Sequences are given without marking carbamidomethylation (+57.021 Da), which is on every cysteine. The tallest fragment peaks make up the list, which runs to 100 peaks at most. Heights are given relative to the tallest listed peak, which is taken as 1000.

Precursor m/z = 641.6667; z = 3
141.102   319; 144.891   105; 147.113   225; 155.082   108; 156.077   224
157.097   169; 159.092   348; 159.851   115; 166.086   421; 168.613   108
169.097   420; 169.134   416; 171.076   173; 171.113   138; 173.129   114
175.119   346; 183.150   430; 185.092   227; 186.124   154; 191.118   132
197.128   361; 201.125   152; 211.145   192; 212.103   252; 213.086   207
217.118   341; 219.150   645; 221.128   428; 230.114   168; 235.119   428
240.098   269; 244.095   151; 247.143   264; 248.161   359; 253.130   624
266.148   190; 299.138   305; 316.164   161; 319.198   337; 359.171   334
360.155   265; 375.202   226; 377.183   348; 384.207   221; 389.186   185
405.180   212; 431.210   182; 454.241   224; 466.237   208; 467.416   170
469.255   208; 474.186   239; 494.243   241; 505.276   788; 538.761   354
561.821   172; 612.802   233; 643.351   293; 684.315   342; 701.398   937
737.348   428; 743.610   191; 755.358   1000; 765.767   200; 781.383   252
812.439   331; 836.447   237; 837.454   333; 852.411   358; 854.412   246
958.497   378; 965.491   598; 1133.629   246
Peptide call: APIKDDDPIEQPVWATK, probability 0.99
Chemical formula: C87H135N21O28; Monoisotopic mass: 1921.9785 Da; Precursor error: -0.1 ppm; Intensity explained: 37%; Bonds covered: 9 of 16; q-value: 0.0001; Neutral mass: 1921.978 Da
Fragment assignments:
147.11,y1
248.16,y2
319.20,y3
505.28,y4
701.40,y6
958.50,y8
169.10,b2
755.36,b7
852.41,b8
965.49,b9
812.44,y7-NH3
197.13,b4-NH3++
737.35,b7-H2O
538.76,b10-H2O++
141.10,a2
359.17,int(WAT)
474.19,int(KDDD)
159.09,imm. W

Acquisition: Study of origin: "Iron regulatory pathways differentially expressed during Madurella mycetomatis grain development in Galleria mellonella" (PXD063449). Sample: Madurella mycetomatis. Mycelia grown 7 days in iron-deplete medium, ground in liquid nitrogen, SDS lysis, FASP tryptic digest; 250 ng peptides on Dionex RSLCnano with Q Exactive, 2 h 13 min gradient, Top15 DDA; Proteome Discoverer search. Sample details: strain: MM55; material: mycelia; treatment: iron limitation; time: 7 days; medium: iron-deplete yeast nitrogen base with glucose and glutamine, pH 6.5; extract: SDS lysate, FASP tryptic digest. The protein sample was treated with trypsin for digestion. Acquisition: HCD on Q Exactive.